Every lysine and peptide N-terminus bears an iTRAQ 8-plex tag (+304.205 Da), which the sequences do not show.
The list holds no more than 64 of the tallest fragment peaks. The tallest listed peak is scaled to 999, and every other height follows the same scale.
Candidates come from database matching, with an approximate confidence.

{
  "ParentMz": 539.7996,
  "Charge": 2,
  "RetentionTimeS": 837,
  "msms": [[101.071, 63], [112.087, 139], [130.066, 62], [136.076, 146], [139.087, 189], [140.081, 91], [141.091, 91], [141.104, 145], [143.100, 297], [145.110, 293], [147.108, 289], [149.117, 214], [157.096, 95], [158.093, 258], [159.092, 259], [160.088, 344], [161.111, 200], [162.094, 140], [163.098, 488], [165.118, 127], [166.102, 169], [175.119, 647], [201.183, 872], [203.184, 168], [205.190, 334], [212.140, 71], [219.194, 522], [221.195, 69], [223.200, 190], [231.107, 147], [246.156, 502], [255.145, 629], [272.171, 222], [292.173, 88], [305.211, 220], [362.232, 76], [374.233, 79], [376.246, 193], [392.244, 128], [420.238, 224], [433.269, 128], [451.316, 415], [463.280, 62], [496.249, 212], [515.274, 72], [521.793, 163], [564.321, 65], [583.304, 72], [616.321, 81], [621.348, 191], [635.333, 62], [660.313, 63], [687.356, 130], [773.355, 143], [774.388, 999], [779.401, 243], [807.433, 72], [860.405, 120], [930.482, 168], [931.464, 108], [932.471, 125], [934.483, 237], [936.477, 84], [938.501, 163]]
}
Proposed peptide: SATGWPR (confidence 0.99)
PTMs: only the fixed ones
Chemical formula: C41[13C]7H75N14[15N]O13
Calculated monoisotopic mass: 1077.5874 Da
Error: -2.5 ppm
Bond coverage: 6 of 6
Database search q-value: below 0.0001
Protein match: Cleavage and polyadenylation specificity factor subunit 5 (A0A3Q1GSM6)
Neutral mass: 1077.585 Da
Residues the ladder does not order: none
Ion assignments: Imm-R-17 112.087 | y1-17 158.093 | Imm-W 159.092 | y1 175.119 | y2-17 255.145 | y2 272.171 | tag ion 305.211 | b1 392.244 | b2 463.280 | y4 515.274 | b3 564.321 | y5 616.321 | b4 621.348 | y6 687.356 | b5 807.433

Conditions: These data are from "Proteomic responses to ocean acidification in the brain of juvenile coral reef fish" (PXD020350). Derived from Acanthochromis polyacanthus. Experimental condition: material: whole brain; time: juvenile, 5 weeks old; extract: protein, tryptic peptides, SCX fractionated; mixed channels: control and elevated CO2 (short-term, long-term, inter-generational) for sensitive and tolerant parental phenotypes. The peptides come from proteins digested with trypsin. Spectrometer: Q Exactive HF.